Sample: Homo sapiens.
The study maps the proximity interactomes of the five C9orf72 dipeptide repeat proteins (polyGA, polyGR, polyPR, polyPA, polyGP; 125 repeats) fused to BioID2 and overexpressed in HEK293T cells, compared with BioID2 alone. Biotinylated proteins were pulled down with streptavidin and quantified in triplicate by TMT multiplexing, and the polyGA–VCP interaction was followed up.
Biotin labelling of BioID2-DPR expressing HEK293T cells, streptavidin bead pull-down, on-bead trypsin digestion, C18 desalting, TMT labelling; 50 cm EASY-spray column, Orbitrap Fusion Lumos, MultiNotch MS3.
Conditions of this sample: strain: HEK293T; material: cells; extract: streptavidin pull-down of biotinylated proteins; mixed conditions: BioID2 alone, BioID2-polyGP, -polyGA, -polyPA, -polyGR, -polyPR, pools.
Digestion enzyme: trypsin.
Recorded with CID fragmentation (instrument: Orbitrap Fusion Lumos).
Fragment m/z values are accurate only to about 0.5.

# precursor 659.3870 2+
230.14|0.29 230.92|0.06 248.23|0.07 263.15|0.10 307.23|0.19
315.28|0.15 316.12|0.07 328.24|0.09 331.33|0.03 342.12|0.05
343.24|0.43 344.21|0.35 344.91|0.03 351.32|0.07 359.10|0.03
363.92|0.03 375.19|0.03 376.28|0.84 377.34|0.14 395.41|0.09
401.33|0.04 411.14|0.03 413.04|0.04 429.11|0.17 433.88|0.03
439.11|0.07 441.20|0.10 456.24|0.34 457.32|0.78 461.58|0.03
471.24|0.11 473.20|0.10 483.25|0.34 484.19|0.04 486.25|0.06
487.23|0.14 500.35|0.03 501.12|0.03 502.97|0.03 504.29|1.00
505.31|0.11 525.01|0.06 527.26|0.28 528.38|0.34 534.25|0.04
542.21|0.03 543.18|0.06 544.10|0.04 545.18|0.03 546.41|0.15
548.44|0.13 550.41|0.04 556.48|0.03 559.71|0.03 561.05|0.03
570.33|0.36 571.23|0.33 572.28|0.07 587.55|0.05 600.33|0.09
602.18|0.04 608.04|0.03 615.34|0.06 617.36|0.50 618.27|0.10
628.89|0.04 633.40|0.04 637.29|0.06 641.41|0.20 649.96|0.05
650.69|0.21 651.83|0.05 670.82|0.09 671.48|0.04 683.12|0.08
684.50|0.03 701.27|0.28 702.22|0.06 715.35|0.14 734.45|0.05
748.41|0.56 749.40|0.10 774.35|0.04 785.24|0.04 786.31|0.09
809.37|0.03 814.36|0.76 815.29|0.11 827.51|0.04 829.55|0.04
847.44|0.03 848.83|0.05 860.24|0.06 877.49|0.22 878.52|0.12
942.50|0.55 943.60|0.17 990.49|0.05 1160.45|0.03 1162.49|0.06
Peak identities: 376.28 -> y1, 504.29 -> y2, 617.36 -> y3, 748.41 -> y4, 877.49 -> y5, 990.49 -> y6, 328.24 -> b3, 441.20 -> b4, 570.33 -> b5, 701.27 -> b6, 814.36 -> b7, 942.50 -> b8, 486.25 -> y2-18, 487.23 -> y2-17, 600.33 -> y3-17, 377.34 -> y1 iso1, 505.31 -> y2 iso1, 618.27 -> y3 iso1, 702.22 -> b6 iso1, 749.40 -> y4 iso1, 815.29 -> b7 iso1, 878.52 -> y5 iso1, 943.60 -> b8 iso1
Peptide matches:
* VDILEMLQK(tmt), 99%
Chemical formula: C56[13C]4H105N12[15N]O17S
Monoisotopic mass: 1316.7577 Da
Bonds covered: 6 of 8
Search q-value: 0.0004
Order not fixed by the main ion series: V1-I3